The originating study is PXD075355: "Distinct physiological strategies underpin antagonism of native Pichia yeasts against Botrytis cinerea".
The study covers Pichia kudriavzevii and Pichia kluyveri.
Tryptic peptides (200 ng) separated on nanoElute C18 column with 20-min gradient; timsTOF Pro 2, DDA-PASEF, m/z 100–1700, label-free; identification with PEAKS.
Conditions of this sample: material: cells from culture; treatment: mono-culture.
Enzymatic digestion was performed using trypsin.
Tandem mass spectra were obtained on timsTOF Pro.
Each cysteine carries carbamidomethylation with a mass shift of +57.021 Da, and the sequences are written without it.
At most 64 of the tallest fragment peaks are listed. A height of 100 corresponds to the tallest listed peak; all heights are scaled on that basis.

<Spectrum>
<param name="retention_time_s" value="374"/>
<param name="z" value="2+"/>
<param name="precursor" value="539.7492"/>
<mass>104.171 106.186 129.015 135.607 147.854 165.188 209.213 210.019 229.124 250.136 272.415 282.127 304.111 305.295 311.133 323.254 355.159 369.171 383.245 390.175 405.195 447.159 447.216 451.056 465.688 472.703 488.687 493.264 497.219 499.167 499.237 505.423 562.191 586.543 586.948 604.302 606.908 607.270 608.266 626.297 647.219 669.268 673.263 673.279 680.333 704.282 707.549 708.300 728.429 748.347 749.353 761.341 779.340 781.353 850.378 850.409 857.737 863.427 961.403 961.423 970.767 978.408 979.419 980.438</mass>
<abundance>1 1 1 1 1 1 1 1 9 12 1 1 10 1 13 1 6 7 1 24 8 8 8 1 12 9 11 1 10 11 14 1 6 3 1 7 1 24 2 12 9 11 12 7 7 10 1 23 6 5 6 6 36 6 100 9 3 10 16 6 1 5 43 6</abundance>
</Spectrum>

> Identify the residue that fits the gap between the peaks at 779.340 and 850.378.
The difference is 71.038, which corresponds to alanine (A), residue mass 71.037.

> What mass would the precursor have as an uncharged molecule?
1077.484 Da. Working: subtract the proton mass 1.00728 from the m/z, then multiply by 2.

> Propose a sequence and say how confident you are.
VEAATSDEEK
Match probability: 95%

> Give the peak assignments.
304.111 (TSD internal); 390.175 (y(7) 2+); 405.195 (y(3)); 708.300 (y(6)); 761.341 (y(7)-H2O); 779.340 (y(7)); 850.378 (y(8)); 961.403 (y(9)-H2O); 979.419 (y(9))

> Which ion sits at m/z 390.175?
m/z 390.175 is labelled y(7) 2+, which refers to the last 7 residues (ATSDEEK), charge 2+.